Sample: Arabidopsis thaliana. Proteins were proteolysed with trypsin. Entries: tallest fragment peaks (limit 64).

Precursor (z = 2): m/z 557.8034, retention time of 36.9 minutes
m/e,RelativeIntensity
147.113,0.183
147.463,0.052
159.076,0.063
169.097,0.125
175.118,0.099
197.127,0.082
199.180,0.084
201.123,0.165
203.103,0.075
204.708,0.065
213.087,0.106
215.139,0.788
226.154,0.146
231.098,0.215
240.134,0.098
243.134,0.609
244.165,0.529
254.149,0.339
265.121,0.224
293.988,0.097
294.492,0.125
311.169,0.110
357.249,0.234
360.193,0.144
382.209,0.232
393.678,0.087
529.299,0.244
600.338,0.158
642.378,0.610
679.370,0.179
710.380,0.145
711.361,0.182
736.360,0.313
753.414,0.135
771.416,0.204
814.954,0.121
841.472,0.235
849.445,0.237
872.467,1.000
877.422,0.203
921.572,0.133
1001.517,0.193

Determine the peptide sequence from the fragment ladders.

For the precursor at m/z 557.8034 in charge state 2+, the neutral mass is 1113.592 Da.

From a start of water plus a proton (19.018), the y ions read from the C-terminal end:
y1 147.113: +128.095 = K
y2 244.165: +97.052 = P
y3 357.249: +113.084 = L/I
y5 529.299: +172.050 = tentatively D + G, order unknown
y6 642.378: +113.079 = L/I
y7 771.416: +129.038 = E
y8 872.467: +101.051 = T
y9 1001.517: +129.050 = E
Spacing between the final y ion and MH+: 113.08 = L/I

What the steps support is LETEL{172.050}LPK; they leave the rest open. L is written for L/I.

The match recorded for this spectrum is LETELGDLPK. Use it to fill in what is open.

GD weighs 172.048, for the gap of 172.050.
Peptide mass: 1113.592 Da (calculated).

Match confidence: confident
Annotation: y1 +K = 147.113, y2 +P = 244.165, y3 +L = 357.249, y5 +GD = 529.299, y6 +L = 642.378, y7 +E = 771.416, y8 +T = 872.467, y9 +E = 1001.517, b2 +LE = 243.134, y2-H2O = 226.154, y7-H2O = 753.414, a2 = 215.139, internal-ET-CO = 203.103, internal-ET-H2O = 213.087, internal-ET = 231.098